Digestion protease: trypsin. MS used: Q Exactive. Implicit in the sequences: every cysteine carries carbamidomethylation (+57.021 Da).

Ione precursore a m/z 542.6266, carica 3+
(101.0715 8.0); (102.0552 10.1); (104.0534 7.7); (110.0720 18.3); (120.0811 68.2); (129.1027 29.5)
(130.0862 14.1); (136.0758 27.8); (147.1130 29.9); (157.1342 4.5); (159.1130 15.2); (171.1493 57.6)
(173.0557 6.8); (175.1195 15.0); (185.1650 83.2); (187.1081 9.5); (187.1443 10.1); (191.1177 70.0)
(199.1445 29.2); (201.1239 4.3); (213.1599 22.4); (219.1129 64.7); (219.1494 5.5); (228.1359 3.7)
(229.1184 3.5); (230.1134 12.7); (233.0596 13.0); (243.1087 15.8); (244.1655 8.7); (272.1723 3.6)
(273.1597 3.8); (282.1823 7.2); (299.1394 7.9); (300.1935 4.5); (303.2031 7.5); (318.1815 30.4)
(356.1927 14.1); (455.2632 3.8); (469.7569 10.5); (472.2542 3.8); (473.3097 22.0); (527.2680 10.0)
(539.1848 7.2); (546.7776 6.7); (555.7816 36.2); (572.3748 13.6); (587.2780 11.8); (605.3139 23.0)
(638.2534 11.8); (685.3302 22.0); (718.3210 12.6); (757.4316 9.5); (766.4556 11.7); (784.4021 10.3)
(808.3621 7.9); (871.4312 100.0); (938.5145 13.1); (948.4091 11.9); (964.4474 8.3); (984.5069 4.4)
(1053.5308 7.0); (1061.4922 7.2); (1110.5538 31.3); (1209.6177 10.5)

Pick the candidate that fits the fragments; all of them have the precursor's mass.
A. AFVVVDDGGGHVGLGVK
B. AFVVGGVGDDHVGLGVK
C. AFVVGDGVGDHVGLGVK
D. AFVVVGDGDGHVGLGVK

The answer is D, AFVVVGDGDGHVGLGVK. The b and y ions that match come to 11 for A, 8 for B, 8 for C and 15 for D.

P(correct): 0.99
Interpreted peaks: 110.0720 (imm(H)), 120.0811 (imm(F)), 129.1027 (y(1)-H2O), 130.0862 (y(1)-NH3), 147.1130 (y(1)), 171.1493 (int VV-CO), 173.0557 (int GD), 191.1177 (a(2)), 199.1445 (int VV), 219.1129 (b(2)), 228.1359 (int GLG), 303.2031 (y(3)), 318.1815 (b(3)), 469.7569 (y(10)^2), 473.3097 (y(5)), 527.2680 (y(11)^2), 546.7776 (y(12)-H2O^2), 555.7816 (y(12)^2), 572.3748 (y(6)), 605.3139 (y(13)^2), 766.4556 (y(8)), 938.5145 (y(10)), 1053.5308 (y(11)), 1110.5538 (y(12)), 1209.6177 (y(13))
Probably mixed in: VISVEYAFR [z=2] - 175.1195 (y(1)), 213.1599 (b(2)), 300.1935 (b(3)), 685.3302 (y(5)), 784.4021 (y(6)), 871.4312 (y(7))